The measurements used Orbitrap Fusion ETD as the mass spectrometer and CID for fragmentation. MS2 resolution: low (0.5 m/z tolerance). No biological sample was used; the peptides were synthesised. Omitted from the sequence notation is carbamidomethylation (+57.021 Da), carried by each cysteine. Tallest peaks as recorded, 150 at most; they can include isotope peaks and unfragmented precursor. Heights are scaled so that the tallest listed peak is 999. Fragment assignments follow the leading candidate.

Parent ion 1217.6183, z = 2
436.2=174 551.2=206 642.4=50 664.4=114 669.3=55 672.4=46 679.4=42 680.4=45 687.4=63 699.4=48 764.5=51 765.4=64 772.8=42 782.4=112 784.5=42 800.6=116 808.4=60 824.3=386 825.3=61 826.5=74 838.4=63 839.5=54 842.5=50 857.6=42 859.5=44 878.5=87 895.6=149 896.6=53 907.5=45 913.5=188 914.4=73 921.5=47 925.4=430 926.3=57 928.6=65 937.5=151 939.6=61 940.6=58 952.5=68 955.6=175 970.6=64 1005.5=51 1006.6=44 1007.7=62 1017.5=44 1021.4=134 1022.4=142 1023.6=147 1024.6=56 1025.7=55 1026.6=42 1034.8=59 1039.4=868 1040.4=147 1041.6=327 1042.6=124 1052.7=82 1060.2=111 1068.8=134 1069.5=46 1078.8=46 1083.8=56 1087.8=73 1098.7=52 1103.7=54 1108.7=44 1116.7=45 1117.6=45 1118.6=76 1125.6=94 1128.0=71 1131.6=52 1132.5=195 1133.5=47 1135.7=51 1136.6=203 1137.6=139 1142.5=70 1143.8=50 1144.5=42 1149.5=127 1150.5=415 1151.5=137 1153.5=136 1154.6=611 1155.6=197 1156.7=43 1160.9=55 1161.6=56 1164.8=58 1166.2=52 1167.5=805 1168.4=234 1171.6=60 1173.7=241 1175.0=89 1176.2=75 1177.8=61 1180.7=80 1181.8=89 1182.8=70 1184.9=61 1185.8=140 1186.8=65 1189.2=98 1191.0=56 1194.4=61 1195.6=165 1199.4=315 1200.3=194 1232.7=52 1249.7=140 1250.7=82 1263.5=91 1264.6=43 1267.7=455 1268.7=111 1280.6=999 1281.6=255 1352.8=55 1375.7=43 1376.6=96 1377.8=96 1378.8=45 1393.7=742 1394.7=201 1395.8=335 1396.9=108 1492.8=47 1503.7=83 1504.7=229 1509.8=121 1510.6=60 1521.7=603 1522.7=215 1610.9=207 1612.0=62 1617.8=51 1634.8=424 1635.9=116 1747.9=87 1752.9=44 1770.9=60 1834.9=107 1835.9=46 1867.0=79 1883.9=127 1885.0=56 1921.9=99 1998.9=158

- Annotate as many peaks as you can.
  1280.6 y10
1039.4 y8
1167.5 y9
1393.7 y11
1154.6 b11
1521.7 y12
1267.7 b12
925.4 y7
1634.8 y13
1150.5 y9-17
824.3 y6
1395.8 b13
1041.6 b10
1281.6 y10 M+1
1168.4 y9 M+1
1504.7 y12-17
1522.7 y12 M+1
1610.9 b15
551.2 y4
1136.6 b11-18
1394.7 y11 M+1
1155.6 b11 M+1
913.5 b9
436.2 y3
895.6 b9-18
1040.4 y8 M+1
1023.6 b10-18
1022.4 y8-17
1249.7 b12-18
1151.5 y9-17 M+1
1021.4 y8-18
1149.5 y9-18
1883.9 b17
1042.6 b10 M+1
1509.8 b14
800.6 b8
1635.9 y13 M+1
664.4 y5
782.4 b8-18
1060.2 y18-18^2
1268.7 b12 M+1
1396.9 b13 M+1
1834.9 y15
1921.9 y16
1377.8 b13-18
1376.6 y11-17
1125.6 y19^2
1263.5 y10-17
1747.9 y14
1503.7 y12-18
1867.0 b17-17
914.4 b9 M+1
687.4 b7
1612.0 b15 M+1
825.3 y6 M+1
1770.9 b16
1510.6 b14 M+1
926.3 y7 M+1
1885.0 b17 M+1
669.3 b7-18
1617.8 y13-17
1492.8 b14-17
1835.9 y15 M+1
1752.9 b16-18
1375.7 y11-18
1264.6 y10-17 M+1

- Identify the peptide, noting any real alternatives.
  1. ALLSQSSLLQLLQNTCLDCEK (confidence 99%)

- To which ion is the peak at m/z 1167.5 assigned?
  m/z 1167.5, ion y9, the last 9 residues (QNTCLDCEK), charge 1+.

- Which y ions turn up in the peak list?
  y3, y4, y5, y6, y7, y8, y9, y10, y11, y12, y13, y14, y15, y16 and y19.

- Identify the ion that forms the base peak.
  m/z 1280.6, ion y10, the last 10 residues (LQNTCLDCEK), charge 1+.

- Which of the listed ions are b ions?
  b7, b8, b9, b10, b11, b12, b13, b14, b15, b16 and b17.